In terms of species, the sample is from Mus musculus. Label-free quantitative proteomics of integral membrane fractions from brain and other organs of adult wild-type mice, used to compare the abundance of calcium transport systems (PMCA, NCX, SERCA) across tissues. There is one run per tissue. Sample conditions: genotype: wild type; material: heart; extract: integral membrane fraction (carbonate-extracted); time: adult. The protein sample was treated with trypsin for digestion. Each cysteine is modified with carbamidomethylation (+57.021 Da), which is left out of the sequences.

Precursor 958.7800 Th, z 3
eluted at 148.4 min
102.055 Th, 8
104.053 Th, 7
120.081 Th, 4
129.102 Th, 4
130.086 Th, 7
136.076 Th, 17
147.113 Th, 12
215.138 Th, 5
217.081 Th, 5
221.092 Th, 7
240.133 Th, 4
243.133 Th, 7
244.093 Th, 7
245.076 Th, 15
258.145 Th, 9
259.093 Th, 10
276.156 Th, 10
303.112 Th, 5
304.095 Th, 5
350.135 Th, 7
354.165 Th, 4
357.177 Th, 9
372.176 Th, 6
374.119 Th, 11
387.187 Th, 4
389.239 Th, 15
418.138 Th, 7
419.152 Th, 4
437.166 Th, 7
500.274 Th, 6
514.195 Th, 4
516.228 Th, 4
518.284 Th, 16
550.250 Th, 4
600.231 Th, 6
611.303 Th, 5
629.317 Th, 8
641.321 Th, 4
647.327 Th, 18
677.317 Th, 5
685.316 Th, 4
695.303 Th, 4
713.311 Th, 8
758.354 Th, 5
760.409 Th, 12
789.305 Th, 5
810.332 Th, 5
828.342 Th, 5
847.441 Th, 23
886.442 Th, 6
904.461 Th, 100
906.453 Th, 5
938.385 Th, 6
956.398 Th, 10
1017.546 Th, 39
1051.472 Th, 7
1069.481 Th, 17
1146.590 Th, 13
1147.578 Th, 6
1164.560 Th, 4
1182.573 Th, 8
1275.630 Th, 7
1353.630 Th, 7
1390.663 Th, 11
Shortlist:
* YGESYLDQILNGMDEELGSLEELEK (confident)
Modified residues: none
Formula: C124H192N28O48S
Share of listed intensity explained: 91%
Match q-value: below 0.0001
From protein: Ankyrin-1 (Ank1, Q02357)
Ion assignments: 102.06 -> Imm-E, 104.05 -> Imm-M, 129.10 -> y1-H2O, 130.09 -> y1-NH3, 136.08 -> Imm-Y, 147.11 -> y1, 215.14 -> internal-EL-CO, 217.08 -> internal-ES, 221.09 -> b2, 243.13 -> internal-EL, 244.09 -> internal-DQ, 245.08 -> internal-DE, 258.15 -> y2-H2O, 259.09 -> internal-EE, 276.16 -> y2, 303.11 -> internal-NGM, 304.10 -> internal-GMD, 350.14 -> b3, 354.17 -> internal-EEL-H2O, 357.18 -> internal-LDQ, 372.18 -> internal-EEL, 374.12 -> internal-DEE, 387.19 -> internal-ELGS, 389.24 -> y3, 418.14 -> internal-NGMD, 419.15 -> b4-H2O, 437.17 -> b4, 500.27 -> y4-H2O, 518.28 -> y4, 600.23 -> b5, 629.32 -> y5-H2O, 647.33 -> y5, 685.32 -> a6, 695.30 -> b6-H2O, 713.31 -> b6, 760.41 -> y6, 810.33 -> b7-H2O, 828.34 -> b7, 847.44 -> y7, 886.44 -> y8-H2O, 904.46 -> y8, 938.39 -> b8-H2O, 956.40 -> b8, 1017.55 -> y9, 1051.47 -> b9-H2O, 1069.48 -> b9, 1146.59 -> y10, 1164.56 -> b10-H2O, 1182.57 -> b10, 1275.63 -> y11, 1353.63 -> b12, 1390.66 -> y12